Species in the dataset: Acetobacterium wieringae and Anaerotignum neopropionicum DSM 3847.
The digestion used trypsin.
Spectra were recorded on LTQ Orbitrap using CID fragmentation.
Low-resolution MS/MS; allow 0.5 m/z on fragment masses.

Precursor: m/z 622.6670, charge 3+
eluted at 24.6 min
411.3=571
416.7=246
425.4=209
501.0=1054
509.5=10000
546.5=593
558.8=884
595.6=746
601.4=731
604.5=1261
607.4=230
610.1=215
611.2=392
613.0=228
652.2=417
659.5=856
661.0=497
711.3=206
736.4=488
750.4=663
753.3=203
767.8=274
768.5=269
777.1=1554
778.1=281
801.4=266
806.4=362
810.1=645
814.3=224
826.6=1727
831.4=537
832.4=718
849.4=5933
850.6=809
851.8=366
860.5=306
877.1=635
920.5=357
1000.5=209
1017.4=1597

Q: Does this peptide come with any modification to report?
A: Yep: oxidation on M11.

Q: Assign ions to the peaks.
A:
* 546.5 = y(5)
* 659.5 = y(6)
* 806.4 = y(7)
* 920.5 = y(8)
* 1017.4 = y(9)
* 509.5 = y(9)²⁺
* 558.8 = y(10)²⁺
* 777.1 = y(14)²⁺
* 826.6 = y(15)²⁺
* 877.1 = y(16)²⁺
* 750.4 = b(7)
* 849.4 = b(8)
* 425.4 = b(8)²⁺
* 604.5 = b(11)²⁺
* 661.0 = b(12)²⁺
* 810.1 = b(15)²⁺
* 860.5 = b(16)²⁺
* 850.6 = b(8) iso1

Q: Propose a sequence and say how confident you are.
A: ITVNHANVPNM(ox)LGQITK
Est. probability: 99%